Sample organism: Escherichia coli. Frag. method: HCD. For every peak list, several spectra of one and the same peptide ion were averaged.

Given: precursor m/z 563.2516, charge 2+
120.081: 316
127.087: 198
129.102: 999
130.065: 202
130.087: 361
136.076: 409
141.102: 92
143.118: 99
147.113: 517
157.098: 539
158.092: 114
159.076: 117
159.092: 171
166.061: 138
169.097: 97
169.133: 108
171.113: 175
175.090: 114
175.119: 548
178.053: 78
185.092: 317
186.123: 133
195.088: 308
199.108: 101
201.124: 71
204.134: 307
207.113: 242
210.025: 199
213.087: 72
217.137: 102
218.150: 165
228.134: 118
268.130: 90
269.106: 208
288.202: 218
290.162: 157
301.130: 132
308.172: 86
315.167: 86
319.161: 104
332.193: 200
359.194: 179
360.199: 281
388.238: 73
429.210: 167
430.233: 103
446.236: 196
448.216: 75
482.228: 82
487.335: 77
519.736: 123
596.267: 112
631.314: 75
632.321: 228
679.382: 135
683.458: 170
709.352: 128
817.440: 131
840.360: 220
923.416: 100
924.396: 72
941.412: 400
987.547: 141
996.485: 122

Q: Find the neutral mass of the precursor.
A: Applying (m/z − 1.00728) × 2 yields 1124.489 Da.

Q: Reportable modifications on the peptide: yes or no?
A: Yes: nitration on Y4.

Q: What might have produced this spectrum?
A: SPTY(no2)WNNAK [0.99]

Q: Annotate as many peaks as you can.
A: y1-H2O (129.102), y1-NH3 (130.087), Y immonium (136.076), y1 (147.113), a2 (157.098), W immonium (159.092), b2 (185.092), y2-NH3 (201.124), y2 (218.150), b3-H2O (268.130), y3-NH3 (315.167), y3 (332.193), y4-NH3 (429.210), y4 (446.236), y8++ (519.736), y5 (632.321), y6 (840.360), y7 (941.412)

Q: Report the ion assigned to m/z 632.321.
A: m/z 632.321 = y5; the last 5 residues (WNNAK), charge 1+.

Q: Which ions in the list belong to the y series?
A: y1, y2, y3, y4, y5, y6, y7 and y8.

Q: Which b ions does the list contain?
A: b2.